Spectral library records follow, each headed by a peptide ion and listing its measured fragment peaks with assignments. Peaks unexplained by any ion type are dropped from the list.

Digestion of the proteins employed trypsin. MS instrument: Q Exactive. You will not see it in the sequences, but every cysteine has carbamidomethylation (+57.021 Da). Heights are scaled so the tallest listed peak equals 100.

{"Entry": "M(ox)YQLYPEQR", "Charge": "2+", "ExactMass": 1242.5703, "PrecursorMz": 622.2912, "mzs": [529.2715,136.0753,283.1101,692.3348,101.0711,805.4194,439.1643,933.4808,175.1189,303.1769,311.1048,375.1672], "intensities": [100,88,78,75,69,58,50,46,40,40,36,25], "assignment": ["y(4)","immonium Y","a(2)","y(5)","immonium Q","y(6)","b(3)","y(7)","y(1)","y(2)","b(2)","b(3)-CH4SO"]}
ID confidence: almost certain, 99%

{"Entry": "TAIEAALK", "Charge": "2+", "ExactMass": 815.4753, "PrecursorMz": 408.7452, "mzs": [145.0970,644.4011,173.0920,129.1022,531.3138,147.1128,402.2710,260.1961,314.1702,385.2084,130.0861,715.4384,272.1230,331.2331], "intensities": [100,39,38,35,31,30,23,21,19,18,18,14,14,11], "assignment": ["a(2)","y(6)","b(2)","y(1)-H2O","y(5)","y(1)","y(4)","y(2)","int AIE","int AIEA","y(1)-NH3","y(7)","int EAA","y(3)"]}
ID confidence: almost certain, 99%

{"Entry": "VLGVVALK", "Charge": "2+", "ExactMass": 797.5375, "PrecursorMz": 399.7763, "mzs": [185.1649,586.3934,327.2025,256.1657,129.1024,331.2335,699.4775,147.1129,260.1971,213.1599,430.3032,270.1815,130.0863,412.2920,171.1131,157.0967,242.1866,313.2245], "intensities": [100,81,40,34,26,26,24,24,22,20,16,13,12,10,6,6,5,4], "assignment": ["a(2)","y(6)","int GVVA","int GVV","y(1)-H2O","y(3)","y(7)","y(1)","y(2)","b(2)","y(4)","b(3)","y(1)-NH3","y(4)-H2O","int LG","int GV","a(3)","y(3)-H2O"]}
ID confidence: almost certain, 99%